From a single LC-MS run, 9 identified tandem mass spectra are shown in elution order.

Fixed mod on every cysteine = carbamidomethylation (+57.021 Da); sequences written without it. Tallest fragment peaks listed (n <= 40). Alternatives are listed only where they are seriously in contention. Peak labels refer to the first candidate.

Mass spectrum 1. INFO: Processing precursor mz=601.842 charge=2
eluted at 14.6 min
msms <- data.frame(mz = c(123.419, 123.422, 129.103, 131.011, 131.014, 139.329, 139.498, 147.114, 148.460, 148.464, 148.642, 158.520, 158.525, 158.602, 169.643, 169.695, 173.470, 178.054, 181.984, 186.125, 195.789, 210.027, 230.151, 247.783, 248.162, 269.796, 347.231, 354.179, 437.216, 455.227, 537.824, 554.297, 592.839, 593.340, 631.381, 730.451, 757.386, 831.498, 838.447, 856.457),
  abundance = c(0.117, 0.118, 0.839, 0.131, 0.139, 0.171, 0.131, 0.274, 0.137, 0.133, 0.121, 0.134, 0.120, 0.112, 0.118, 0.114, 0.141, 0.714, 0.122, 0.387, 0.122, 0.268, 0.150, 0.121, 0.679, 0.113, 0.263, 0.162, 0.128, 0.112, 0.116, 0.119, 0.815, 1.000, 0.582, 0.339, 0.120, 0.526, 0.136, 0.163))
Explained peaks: 593.340 p-H2O²⁺ isotope | 129.103 y1-H2O | 592.839 p-H2O²⁺ | 248.162 y2 | 631.381 y7 | 831.498 y9 | 186.125 int GK | 730.451 y8 | 147.114 y1 | 347.231 y3 | 856.457 b10 | 354.179 b4-H2O | 230.151 y2-H2O | 838.447 b10-H2O | 757.386 b9 | 554.297 b6-H2O | 455.227 b5-H2O
Peptide: EGGKTVGAGVVTK, probability 99%
Theoretical neutral mass: 1201.6667 Da | Observed mass: 1201.669 Da | Order taken from the database: E1-K4, G7-G9

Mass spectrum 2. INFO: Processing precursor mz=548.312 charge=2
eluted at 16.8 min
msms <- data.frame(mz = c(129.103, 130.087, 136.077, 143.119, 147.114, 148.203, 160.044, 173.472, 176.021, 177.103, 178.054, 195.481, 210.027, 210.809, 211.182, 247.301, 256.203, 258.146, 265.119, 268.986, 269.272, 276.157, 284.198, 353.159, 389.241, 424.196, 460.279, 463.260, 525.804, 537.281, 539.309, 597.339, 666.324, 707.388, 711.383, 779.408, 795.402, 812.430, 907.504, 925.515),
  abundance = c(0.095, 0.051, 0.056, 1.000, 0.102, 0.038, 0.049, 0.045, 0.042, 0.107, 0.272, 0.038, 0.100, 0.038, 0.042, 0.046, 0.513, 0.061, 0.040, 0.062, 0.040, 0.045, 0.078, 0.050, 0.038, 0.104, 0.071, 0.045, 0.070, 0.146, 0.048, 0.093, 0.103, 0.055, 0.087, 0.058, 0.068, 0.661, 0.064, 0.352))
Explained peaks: 537.281 b5 | 147.114 y1 | 129.103 y1-H2O | 258.146 y2-H2O | 707.388 b7 | 130.087 y1-NH3 | 539.309 p-H2O²⁺ | 276.157 y2 | 389.241 y3
Peptide: IQHASGIIEK, probability 90%
Theoretical neutral mass: 1094.6084 Da | Observed mass: 1094.609 Da | Order taken from the database: I1-S5, G6-I7

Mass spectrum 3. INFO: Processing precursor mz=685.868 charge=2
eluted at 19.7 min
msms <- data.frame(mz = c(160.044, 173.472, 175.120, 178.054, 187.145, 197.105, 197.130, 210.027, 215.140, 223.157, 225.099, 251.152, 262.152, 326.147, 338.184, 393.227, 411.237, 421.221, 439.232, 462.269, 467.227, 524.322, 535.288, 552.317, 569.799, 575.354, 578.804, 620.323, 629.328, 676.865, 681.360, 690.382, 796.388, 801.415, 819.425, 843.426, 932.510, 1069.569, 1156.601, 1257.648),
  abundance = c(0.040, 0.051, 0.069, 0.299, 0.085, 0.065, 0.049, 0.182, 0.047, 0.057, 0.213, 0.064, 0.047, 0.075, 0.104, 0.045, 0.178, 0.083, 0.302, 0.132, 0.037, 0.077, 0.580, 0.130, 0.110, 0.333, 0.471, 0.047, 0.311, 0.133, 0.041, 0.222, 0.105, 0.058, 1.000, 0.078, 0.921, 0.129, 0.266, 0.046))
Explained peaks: 819.425 y7 | 932.510 y8 | 535.288 y9²⁺ | 578.804 y10²⁺ | 575.354 y5 | 629.328 y11²⁺ | 439.232 b4 | 1156.601 y10 | 690.382 y6 | 225.099 int SH | 411.237 a4 | 676.865 p-H2O²⁺ | 462.269 y4 | 552.317 b5 | 1069.569 y9 | 569.799 y10-H2O²⁺ | 796.388 b7 | 338.184 int SHI | 187.145 a2 | 421.221 b4-H2O | 524.322 a5 | 326.147 int TSH | 175.120 y1 | 197.105 int SH-CO | 251.152 int HI | 801.415 y7-H2O | 223.157 int HI-CO | 197.130 b2-H2O | 262.152 y2 | 620.323 y11-H2O²⁺ | 215.140 b2 | 1257.648 y11 | 681.360 b6 | 467.227 int SHIE
Peptide: ITSHIEDISISR, probability 99%
Theoretical neutral mass: 1369.7201 Da | From protein: Methionine--tRNA ligase (metG, Q1PYG9) | Observed mass: 1369.721 Da | Order taken from the database: S9-I10

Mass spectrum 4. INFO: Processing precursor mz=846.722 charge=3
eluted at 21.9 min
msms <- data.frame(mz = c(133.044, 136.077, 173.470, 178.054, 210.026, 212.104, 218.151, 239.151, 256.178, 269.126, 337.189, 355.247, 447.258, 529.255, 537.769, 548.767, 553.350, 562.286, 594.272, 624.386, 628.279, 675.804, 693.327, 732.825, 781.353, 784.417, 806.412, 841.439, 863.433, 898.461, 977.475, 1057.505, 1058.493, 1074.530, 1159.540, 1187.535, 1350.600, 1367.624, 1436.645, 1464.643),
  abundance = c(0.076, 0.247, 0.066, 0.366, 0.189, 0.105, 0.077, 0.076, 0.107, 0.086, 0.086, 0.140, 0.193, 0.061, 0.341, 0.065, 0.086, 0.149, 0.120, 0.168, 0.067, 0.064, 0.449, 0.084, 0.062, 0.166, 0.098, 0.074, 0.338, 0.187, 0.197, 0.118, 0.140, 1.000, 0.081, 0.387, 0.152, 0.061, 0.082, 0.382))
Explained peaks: 1074.530 y10 | 693.327 y6 | 1187.535 b11 | 1464.643 b13 | 537.769 y10²⁺ | 863.433 y8 | 136.077 imm. Y | 977.475 y9 | 447.258 y4 | 898.461 b9 | 624.386 b6 | 784.417 b7 | 1350.600 b12 | 562.286 y5 | 1058.493 b10 | 355.247 b3 | 594.272 b11²⁺ | 1057.505 y10-NH3 | 256.178 b2 | 212.104 int NP | 806.412 y7 | 553.350 b5 | 269.126 int PNG | 732.825 b13²⁺ | 1436.645 a13 | 1159.540 a11 | 218.151 y2 | 239.151 b2-NH3 | 133.044 imm. C(cam) | 841.439 b8 | 628.279 int PNGIMD | 675.804 b12²⁺ | 781.353 b14²⁺ | 529.255 y10-NH3²⁺
Peptide: VRVPTACGGCEYNPNGIMDTQAK, probability 99%
Theoretical neutral mass: 2537.1461 Da | From protein: Dissimilatory sulfite reductase (Desulfoviridin), alpha and beta subunits (asrC, Q1Q5M8) | Observed mass: 2537.144 Da | Order taken from the database: V1-R2, P4-T5, T20-Q21, A22-K23

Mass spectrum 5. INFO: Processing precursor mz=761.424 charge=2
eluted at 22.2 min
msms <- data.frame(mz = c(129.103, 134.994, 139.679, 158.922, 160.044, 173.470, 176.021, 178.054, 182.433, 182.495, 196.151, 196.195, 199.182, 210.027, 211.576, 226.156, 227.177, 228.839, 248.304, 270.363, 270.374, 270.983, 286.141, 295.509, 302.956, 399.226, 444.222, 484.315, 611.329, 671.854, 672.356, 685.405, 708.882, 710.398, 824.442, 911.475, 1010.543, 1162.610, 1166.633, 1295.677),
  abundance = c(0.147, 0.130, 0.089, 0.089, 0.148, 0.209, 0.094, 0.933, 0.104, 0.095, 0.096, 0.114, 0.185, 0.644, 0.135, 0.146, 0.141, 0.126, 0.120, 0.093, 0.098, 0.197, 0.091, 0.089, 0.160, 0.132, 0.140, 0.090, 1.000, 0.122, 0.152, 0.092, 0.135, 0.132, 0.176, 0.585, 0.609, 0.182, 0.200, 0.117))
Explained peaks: 611.329 y6 | 1010.543 y10 | 911.475 y9 | 1166.633 y12 | 199.182 a2 | 824.442 y8 | 227.177 b2 | 710.398 y7 | 399.226 int LEGV | 1295.677 y13 | 286.141 int EGV
Peptide: ILEGVVSNVPPQGGR, probability 99%
Theoretical neutral mass: 1520.8311 Da | From protein: ATP-dependent Clp protease ATP-binding subunit ClpX (ClpX, Q1PWN7) | Observed mass: 1520.833 Da | Order taken from the database: G4-V5, P10-R15

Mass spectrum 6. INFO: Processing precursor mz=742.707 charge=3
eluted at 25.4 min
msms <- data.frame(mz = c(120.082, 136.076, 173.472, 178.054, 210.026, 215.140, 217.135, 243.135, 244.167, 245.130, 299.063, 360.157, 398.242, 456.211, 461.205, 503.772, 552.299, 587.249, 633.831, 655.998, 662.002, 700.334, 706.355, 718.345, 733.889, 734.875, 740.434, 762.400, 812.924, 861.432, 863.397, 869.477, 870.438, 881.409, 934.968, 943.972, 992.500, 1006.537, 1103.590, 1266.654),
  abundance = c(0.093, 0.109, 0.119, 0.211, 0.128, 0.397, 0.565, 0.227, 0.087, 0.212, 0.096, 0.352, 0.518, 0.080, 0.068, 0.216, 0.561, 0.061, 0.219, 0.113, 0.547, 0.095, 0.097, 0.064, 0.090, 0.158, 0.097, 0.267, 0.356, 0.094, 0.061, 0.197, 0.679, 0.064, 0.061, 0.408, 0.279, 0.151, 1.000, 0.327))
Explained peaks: 1103.590 y10 | 870.438 y16²⁺ | 217.135 int PF-CO | 552.299 y10²⁺ | 662.002 y18³⁺ | 398.242 y4 | 943.972 y17²⁺ | 215.140 a2 | 812.924 y15²⁺ | 360.157 int PFD | 1266.654 y11 | 992.500 y18²⁺ | 762.400 y14²⁺ | 243.135 b2 | 633.831 y11²⁺ | 503.772 y9²⁺ | 245.130 int PF | 869.477 y8 | 1006.537 y9 | 136.076 imm. Y | 706.355 int PHEQTL | 740.434 y7 | 861.432 y16-H2O²⁺ | 120.082 imm. F | 733.889 y13²⁺ | 244.167 y2 | 461.205 int PFDT | 934.968 y17-H2O²⁺
Peptide: LEPFDTGSIYPHEQTLPGPK, probability 99%
Theoretical neutral mass: 2225.1004 Da | Observed mass: 2225.099 Da | Order taken from the database: L1-E2, S8-I9, Q14-L16, P17-G18, P19-K20

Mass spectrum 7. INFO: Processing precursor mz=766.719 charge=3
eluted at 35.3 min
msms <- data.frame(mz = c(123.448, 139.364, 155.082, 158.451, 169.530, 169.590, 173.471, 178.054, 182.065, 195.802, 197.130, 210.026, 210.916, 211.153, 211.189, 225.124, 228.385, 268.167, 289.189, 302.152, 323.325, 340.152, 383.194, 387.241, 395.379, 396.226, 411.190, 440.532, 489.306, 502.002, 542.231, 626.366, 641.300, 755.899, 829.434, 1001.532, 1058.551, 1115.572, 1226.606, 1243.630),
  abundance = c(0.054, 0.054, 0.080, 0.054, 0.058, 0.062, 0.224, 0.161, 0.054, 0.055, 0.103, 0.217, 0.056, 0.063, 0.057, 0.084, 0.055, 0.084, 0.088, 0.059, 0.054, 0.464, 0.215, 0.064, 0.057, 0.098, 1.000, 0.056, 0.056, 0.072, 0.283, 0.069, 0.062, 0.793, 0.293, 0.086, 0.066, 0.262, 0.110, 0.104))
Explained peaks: 411.190 b4 | 755.899 y15²⁺ | 340.152 b3 | 829.434 y16²⁺ | 542.231 b5 | 1115.572 y11 | 383.194 a4 | 1226.606 y12-NH3 | 1243.630 y12 | 197.130 a2 | 396.226 int PGIQ | 289.189 y3 | 1001.532 y9 | 268.167 int PGI | 225.124 b2 | 155.082 int PG | 626.366 y6 | 1058.551 y10 | 641.300 b6 | 302.152 int FPG | 489.306 y5
Peptide: (pyro)-QIDAMVFPGIQGGPFMHSIAAK, probability 99%
Theoretical neutral mass: 2297.1337 Da | From protein: Serine hydroxymethyltransferase (glyA, A0A2C9CE24) | Observed mass: 2297.135 Da | Order taken from the database: Q1-I2, P8-I10, P14-M16, S18-I19, A20-K22

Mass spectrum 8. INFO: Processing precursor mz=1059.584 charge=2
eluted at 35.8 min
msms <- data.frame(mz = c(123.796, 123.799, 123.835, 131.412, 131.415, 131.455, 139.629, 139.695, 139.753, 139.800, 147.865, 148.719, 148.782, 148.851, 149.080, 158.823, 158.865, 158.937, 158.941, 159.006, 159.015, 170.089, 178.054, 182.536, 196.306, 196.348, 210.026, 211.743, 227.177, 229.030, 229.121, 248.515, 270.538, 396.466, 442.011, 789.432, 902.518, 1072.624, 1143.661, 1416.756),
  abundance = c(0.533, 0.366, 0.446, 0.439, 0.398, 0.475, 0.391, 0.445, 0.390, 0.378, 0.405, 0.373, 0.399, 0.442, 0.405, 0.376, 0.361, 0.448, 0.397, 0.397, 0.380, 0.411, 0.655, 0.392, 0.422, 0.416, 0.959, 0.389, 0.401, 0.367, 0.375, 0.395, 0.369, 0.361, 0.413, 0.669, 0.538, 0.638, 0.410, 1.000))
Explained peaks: 1416.756 y15 | 789.432 y8 | 1072.624 y11 | 902.518 y9 | 1143.661 y12 | 227.177 b2
Peptide: ILFSQLGTDAGIIGAAGCLLK, probability 90%
Theoretical neutral mass: 2117.1555 Da | From protein: Glucokinase (GLK, Q1Q3C7) | Observed mass: 2117.153 Da | Order taken from the database: F3-L6, G7-D9, G11-I12, G14-K21

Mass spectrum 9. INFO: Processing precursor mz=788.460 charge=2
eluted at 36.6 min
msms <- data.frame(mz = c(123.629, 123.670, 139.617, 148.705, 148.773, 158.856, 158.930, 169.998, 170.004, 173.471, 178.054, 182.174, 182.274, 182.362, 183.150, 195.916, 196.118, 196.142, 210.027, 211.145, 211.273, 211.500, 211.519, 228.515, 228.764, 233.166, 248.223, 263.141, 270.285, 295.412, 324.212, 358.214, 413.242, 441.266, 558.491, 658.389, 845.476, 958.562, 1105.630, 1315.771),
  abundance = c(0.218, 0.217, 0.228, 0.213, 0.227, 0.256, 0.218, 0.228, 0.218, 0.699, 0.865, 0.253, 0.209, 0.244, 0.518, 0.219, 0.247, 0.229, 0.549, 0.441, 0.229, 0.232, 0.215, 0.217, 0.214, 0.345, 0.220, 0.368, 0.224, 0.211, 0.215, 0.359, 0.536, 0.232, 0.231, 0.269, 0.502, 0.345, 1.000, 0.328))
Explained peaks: 1105.630 y10 | 413.242 int IEGL | 845.476 y8 | 358.214 b3 | 233.166 a2 | 958.562 y9 | 1315.771 y12 | 658.389 y12²⁺
Peptide: FIPLFITNAIEGLK, probability 90%
Theoretical neutral mass: 1574.9072 Da | Observed mass: 1574.905 Da | Order taken from the database: F1-I2, T7-K14

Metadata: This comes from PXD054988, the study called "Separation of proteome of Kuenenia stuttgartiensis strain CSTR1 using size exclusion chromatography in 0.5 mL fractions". Species: Candidatus Kuenenia stuttgartensis. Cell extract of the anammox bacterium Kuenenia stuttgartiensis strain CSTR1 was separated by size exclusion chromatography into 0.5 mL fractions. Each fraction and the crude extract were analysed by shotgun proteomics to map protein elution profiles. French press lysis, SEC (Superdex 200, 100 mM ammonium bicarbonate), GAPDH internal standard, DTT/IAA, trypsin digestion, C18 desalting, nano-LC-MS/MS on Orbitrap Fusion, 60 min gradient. Recorded for this sample: run type: fraction series; strain: CSTR1; material: cell extract; extract: size exclusion fraction F18 (0.5 mL); fraction: F18. enzyme=trypsin. The peptide ions were fragmented by HCD; the mass spectrometer was Orbitrap Fusion.